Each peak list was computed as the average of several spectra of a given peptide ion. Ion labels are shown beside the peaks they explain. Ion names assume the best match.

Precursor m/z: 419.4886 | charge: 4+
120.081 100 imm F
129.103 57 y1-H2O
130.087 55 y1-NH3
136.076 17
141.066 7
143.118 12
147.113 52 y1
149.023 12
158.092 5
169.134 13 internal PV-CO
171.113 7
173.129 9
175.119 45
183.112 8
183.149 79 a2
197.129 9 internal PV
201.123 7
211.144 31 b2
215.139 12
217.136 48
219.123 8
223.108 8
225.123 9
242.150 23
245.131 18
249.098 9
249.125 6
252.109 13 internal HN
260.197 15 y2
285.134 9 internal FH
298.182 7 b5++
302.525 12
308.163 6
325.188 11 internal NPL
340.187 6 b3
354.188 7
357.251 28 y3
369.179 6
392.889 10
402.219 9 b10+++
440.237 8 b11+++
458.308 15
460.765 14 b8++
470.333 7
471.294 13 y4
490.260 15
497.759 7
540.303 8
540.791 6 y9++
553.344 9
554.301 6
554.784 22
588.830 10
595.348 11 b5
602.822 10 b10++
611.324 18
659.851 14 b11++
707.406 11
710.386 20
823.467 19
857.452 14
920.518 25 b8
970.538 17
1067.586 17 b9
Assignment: PLEVRPVEFHNPLK
Est. probability: 99%
Next best: none found
Mods: none
Molecular formula: C78H123N21O20
Explained intensity: 55%
Backbone bonds with an ion: 9 of 13

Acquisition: The sample was obtained from Escherichia coli. Fragmentation: HCD.